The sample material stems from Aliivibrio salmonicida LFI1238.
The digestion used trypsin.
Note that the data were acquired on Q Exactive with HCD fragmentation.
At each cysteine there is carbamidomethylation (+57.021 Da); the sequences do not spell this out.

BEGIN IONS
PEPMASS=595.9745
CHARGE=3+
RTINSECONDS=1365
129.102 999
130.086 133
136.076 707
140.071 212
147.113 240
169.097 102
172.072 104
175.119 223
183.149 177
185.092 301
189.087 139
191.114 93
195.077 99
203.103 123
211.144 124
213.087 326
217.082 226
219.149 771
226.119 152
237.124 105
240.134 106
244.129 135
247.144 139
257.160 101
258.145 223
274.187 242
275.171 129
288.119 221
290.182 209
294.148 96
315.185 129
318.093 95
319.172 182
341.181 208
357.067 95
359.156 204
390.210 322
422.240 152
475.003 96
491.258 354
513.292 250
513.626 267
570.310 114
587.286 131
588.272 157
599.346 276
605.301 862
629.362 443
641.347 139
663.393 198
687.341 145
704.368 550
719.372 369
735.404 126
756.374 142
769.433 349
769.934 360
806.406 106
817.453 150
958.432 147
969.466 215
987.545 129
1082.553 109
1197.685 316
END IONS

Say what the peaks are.
175.12 -> y1 +R; 319.17 -> y3 +SG; 390.21 -> y4 +A; 491.26 -> y5 +T; 605.30 -> y6 +N; 704.37 -> y7 +V; 817.45 -> y8 +I; 687.34 -> y12++; 806.41 -> b7; 969.47 -> b8 +Y; 1082.55 -> b9 +I; 587.29 -> y6-H2O; 588.27 -> y6-NH3; 294.15 -> y6-H2O++; 136.08 -> immonium Y

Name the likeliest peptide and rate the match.
  IKNGEYTYIVNTASGR [almost certain]